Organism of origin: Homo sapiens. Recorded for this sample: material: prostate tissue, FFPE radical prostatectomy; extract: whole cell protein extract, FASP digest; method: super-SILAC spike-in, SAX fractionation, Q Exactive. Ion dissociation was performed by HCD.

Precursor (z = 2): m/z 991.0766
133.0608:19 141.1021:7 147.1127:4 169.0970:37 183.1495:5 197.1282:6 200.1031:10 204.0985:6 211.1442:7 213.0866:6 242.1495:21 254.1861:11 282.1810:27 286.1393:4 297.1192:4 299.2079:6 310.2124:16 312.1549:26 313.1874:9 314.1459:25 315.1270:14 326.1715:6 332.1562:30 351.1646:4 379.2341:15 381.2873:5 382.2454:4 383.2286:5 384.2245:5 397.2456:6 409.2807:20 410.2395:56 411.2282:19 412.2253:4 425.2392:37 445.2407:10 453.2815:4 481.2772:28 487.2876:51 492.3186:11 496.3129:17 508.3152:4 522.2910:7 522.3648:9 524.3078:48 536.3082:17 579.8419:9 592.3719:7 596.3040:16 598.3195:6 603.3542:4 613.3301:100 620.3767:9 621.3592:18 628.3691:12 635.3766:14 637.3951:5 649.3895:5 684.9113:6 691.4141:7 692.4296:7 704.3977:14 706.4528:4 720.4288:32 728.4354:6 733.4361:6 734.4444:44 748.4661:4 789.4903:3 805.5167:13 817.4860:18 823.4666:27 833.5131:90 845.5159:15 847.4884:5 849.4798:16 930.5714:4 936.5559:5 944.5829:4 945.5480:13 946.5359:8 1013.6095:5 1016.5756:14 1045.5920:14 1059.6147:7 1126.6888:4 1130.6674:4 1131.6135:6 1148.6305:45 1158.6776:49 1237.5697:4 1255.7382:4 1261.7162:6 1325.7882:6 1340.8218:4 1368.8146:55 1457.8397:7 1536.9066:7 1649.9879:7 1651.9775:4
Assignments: 133.06 (y1 +N), 204.10 (y2 +A), 332.16 (y3 +Q), 445.24 (y4 +I), 613.33 (y6 +PA), 823.47 (y8 +PL), 936.56 (y9 +L), 1148.63 (y11 +PD), 1261.72 (y12 +L), 1457.84 (y14 +PV), 197.13 (b2 +VP), 312.15 (b3 +D), 411.23 (b4 +V), 524.31 (b5 +L), 621.36 (b6 +P), 720.43 (b7 +V), 833.51 (b8 +L), 930.57 (b9 +P), 1045.59 (b10 +D), 1158.68 (b11 +L), 1255.74 (b12 +P), 1368.81 (b13 +L), 1536.91 (b15 +PA), 1649.99 (b16 +I), 314.15 (y3-H2O), 315.13 (y3-NH3), 596.30 (y6-NH3), 1131.61 (y11-NH3), 1651.98 (y16-H2O), 603.35 (b6-H2O), 383.23 (a4), 496.31 (a5), 692.43 (a7), 805.52 (a8), 1340.82 (a13), 141.10 (int(PA-CO)), 169.10 (int(PA)), 183.15 (int(LP-CO)), 200.10 (int(QA)), 211.14 (int(LP)), 213.09 (int(PD)), 242.15 (int(IQ)), 282.18 (int(LPA)), 310.21 (int(VLP)), 313.19 (int(AIQ)), 326.17 (int(LPD)), 379.23 (int(PLPA)), 384.22 (int(AIQA)), 409.28 (int(VLPV)), 410.24 (int(PAIQ)), 425.24 (int(PDVL)), 481.28 (int(PAIQA)), 492.32 (int(PLPAI)), 522.29 (int(PDVLP)), 536.31 (int(PDLPL)), 620.38 (int(PLPAIQ)), 635.38 (int(PVLPDL))
Proposed sequence: VPDVLPVLPDLPLPAIQAN
Reliability: confident
Modifications: none; Elemental formula: C93H153N21O26; Calculated mass: 1980.1296 Da; Precursor error: +4.6 ppm; Source protein: Elongin-A (ELOA, Q14241); Protein's organism: Homo sapiens